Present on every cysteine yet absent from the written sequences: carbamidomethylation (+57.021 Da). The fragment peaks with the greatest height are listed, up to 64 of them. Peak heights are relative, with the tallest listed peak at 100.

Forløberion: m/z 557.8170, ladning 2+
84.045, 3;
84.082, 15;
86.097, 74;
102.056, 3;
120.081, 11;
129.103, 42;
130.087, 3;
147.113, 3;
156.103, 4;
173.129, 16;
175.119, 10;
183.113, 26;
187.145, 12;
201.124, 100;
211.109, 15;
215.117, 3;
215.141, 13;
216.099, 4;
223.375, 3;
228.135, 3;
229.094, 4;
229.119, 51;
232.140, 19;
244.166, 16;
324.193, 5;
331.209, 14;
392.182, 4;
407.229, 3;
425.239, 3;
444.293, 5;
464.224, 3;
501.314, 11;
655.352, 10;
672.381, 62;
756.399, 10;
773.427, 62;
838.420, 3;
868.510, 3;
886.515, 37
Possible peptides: {"EVLTNGGLVGR": "high"}
Mods: none | Formula: C47H83N15O16 | Monoisotopic mass: 1113.6142 Da | Precursor error: +4.7 ppm | Share of listed intensity explained: 78% | Observed mass: 1113.619 Da | Specificity: one end was not made by the enzyme | Order not fixed by the main ion series: E1-V2, N5-G6
Fragment annotation: [(84.045, "imm(E-H2O)"), (86.097, "imm(L/I)"), (102.056, "a1"), (175.119, "y1"), (187.145, "int(LT-CO)"), (201.124, "a2"), (211.109, "b2-H2O"), (215.117, "y2-NH3"), (215.141, "int(LT)"), (216.099, "int(TN)"), (228.135, "int(GGL)"), (229.094, "int(NGG)"), (229.119, "b2"), (232.140, "y2"), (324.193, "b3-H2O"), (331.209, "y3"), (425.239, "b4-H2O"), (444.293, "y4"), (501.314, "y5"), (655.352, "y7-NH3"), (672.381, "y7"), (756.399, "y8-NH3"), (773.427, "y8"), (868.510, "y9-H2O"), (886.515, "y9")]

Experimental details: Digest: trypsin. The fragmentation method was HCD.